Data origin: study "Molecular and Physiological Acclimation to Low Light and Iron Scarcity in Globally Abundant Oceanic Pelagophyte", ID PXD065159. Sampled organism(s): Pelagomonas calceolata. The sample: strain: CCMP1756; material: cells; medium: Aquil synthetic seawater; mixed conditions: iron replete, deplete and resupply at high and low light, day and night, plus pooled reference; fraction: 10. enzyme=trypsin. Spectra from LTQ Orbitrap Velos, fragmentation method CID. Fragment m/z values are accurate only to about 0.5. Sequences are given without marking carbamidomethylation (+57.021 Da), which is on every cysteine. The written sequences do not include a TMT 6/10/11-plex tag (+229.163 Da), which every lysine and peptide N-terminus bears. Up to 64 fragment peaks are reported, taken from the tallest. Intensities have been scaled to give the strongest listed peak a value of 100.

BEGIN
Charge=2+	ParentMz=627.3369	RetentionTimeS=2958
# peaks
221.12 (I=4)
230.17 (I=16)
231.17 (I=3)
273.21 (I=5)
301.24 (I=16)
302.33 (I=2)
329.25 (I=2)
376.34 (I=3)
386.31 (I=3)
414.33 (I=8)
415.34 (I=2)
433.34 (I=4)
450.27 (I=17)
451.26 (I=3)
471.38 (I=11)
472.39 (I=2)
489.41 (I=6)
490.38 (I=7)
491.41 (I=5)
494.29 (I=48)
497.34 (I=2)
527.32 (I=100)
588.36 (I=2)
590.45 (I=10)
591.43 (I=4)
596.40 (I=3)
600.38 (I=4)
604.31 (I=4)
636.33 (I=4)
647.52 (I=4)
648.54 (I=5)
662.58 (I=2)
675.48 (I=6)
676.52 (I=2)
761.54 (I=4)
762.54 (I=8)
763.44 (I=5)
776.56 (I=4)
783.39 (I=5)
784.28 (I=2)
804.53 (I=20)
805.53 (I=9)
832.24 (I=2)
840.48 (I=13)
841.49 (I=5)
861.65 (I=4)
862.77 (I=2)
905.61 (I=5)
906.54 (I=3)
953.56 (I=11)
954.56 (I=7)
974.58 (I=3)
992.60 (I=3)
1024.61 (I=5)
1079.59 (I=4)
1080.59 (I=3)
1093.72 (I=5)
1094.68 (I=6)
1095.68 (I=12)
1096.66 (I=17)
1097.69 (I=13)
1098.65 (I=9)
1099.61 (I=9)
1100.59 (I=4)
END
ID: ALGFGETSSR
How sure: 0.99
Chemical formula: C51[13C]4H89N14[15N]O18; Calculated monoisotopic mass: 1252.6615 Da; Precursor error: -1.8 ppm; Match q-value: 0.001; Precursor neutral mass: 1252.659 Da; Residues whose order the peaks leave open: none
Assigned peaks:
* 273.21 = a1
* 301.24 = b1
* 386.31 = a2
* 414.33 = b2
* 415.34 = b2 13C
* 433.34 = y4-NH3
* 450.27 = y4
* 451.26 = y4 13C
* 471.38 = b3
* 472.39 = b3 13C
* 590.45 = a4
* 600.38 = b4-H2O
* 636.33 = y6
* 647.52 = a5
* 675.48 = b5
* 676.52 = b5 13C
* 776.56 = a6
* 783.39 = y7
* 784.28 = y7 13C
* 804.53 = b6
* 805.53 = b6 13C
* 840.48 = y8
* 841.49 = y8 13C
* 905.61 = b7
* 906.54 = b7 13C
* 953.56 = y9
* 954.56 = y9 13C
* 974.58 = b8-H2O
* 992.60 = b8
* 1079.59 = b9
* 1080.59 = b9 13C